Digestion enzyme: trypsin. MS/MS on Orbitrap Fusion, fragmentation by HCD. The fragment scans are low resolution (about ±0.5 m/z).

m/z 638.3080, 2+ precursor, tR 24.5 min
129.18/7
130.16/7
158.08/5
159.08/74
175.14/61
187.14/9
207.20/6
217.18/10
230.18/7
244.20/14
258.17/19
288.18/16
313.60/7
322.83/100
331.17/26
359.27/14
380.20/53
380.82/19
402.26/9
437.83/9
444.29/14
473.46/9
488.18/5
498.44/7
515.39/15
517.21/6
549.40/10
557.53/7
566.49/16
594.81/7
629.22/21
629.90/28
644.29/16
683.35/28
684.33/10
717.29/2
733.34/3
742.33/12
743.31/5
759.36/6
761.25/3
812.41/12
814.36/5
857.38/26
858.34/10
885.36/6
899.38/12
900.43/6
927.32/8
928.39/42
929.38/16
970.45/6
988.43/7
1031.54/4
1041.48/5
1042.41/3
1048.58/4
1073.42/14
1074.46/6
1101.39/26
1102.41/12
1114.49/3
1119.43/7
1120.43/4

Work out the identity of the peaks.
y1: 175.14
y2: 288.18
y3: 359.27
y4: 515.39
y5: 644.29
y5²⁺: 322.83
y6: 759.36
y6²⁺: 380.20
y7²⁺: 437.83
y8²⁺: 473.46
y9²⁺: 566.49
y10²⁺: 594.81
b3: 331.17
b4: 402.26
b5: 517.21
b7: 761.25
b9: 988.43
b10: 1101.39
y1-NH3: 158.08
y6-NH3: 742.33
y7-NH3: 857.38
y9-NH3: 1114.49
b8-H2O: 899.38
b9-H2O: 970.45
a7: 733.34
parent-H2O²⁺: 629.22
imm(W): 159.08
y7-NH3 iso1: 858.34
b10 iso1: 1102.41

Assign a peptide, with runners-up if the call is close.
SGWADDERALR
Confidence: almost certain